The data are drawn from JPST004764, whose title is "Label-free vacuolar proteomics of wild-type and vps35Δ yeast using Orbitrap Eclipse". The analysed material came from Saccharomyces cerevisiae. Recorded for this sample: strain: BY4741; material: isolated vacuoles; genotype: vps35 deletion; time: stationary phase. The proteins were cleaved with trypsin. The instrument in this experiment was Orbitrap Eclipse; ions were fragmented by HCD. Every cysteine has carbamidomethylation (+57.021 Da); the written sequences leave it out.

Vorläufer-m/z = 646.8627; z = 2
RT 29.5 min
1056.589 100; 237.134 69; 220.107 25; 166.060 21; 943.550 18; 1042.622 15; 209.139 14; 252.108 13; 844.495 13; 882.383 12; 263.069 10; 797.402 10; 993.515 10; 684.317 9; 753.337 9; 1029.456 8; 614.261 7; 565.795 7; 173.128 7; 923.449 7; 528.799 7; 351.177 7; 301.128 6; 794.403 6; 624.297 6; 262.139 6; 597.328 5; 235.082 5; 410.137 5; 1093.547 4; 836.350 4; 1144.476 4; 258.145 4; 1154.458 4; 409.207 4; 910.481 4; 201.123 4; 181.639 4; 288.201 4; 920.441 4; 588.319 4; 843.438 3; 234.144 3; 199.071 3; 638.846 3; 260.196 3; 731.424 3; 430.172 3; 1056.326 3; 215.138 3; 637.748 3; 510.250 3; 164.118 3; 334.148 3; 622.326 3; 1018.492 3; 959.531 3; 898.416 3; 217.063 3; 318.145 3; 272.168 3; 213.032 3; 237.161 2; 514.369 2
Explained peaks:
| m/z | ion |
|---|---|
| 260.196 | y2 |
| 731.424 | y6 |
| 959.531 | y8 |
| 1056.589 | y9 |
| 528.799 | y9++ |
| 597.328 | y10++ |
| 237.134 | b2 |
| 920.441 | b8 |
| 588.319 | y10-H2O++ |
| 209.139 | a2 |
| 684.317 | PDLTQE internal |
Proposed sequence: VHPDLTQEIIK (confidence 99%)
Mods: none; Precursor error: -2.1 ppm; Protein's organism: Saccharomyces cerevisiae; Observed mass: 1291.711 Da
Looks chimeric with: NHVVTNDLLLR [z=2] - b2 252.108, y2 288.201, b3 351.177, y4 514.369, y8 943.550, y9 1042.622